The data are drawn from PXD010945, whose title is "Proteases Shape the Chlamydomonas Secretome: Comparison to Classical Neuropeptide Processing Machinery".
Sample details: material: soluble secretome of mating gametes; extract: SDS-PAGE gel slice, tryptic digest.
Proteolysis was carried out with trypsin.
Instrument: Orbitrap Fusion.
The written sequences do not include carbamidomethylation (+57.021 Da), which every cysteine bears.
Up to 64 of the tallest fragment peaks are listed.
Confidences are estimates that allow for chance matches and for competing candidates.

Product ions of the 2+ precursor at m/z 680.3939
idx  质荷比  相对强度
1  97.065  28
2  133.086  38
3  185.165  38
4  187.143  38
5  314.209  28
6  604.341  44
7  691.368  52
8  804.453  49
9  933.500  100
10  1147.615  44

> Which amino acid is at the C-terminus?
R, that is, arginine.

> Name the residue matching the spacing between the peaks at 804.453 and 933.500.
Spacing 129.047 -> glutamate (E), residue mass 129.043.

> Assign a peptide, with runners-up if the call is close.
LVTLELSGLSTAR (0.99)

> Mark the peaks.
604.341 -> y(6), 691.368 -> y(7), 804.453 -> y(8), 933.500 -> y(9), 1147.615 -> y(11), 314.209 -> b(3), 185.165 -> a(2)